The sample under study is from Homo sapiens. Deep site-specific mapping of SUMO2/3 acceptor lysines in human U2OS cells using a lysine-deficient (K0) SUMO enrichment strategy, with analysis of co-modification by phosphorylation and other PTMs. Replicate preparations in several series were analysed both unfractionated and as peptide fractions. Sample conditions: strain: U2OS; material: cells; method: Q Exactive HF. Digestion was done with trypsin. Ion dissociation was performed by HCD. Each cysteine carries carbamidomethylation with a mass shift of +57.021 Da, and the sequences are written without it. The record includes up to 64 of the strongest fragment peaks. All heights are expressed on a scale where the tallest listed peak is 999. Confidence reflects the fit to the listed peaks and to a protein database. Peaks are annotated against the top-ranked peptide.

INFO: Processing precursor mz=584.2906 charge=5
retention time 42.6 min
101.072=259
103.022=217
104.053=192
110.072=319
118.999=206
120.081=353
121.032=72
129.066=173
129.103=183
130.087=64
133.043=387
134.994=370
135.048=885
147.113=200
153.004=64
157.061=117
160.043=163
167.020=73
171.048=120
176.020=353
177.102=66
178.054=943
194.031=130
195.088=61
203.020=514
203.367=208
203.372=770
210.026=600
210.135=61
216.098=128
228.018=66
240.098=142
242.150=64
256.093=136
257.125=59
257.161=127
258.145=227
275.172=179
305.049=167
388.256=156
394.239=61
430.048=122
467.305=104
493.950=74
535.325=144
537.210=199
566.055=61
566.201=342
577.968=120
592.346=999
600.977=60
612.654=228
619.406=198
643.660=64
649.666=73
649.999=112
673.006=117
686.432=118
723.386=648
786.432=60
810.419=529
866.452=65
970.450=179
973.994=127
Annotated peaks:
- 147.113: y1
- 275.172: y2
- 388.256: y3
- 535.325: y4
- 592.346: y5
- 723.386: y6
- 810.419: y7
- 970.450: y8
- 619.406: b5
- 786.432: b13^2
- 866.452: b14^2
- 577.968: b14^3
- 973.994: b16^2
- 649.666: b16^3
- 129.103: y1-H2O
- 130.087: y1-NH3
- 257.161: y2-H2O
- 258.145: y2-NH3
- 101.072: immonium Q
- 104.053: immonium M
- 110.072: immonium H
- 120.081: immonium F
- 133.043: immonium C(cam)
- 649.999: b16^3+i
Leading candidate: RHVLIHTGERPFQCSQCSMGFIQK isolated at M+1 (90%)
Elemental formula: C125H198N40O35S3
Calculated monoisotopic mass: 2915.4105 Da
Matched intensity: 41%
Bond coverage: 11 of 23
Protein's organism: Homo sapiens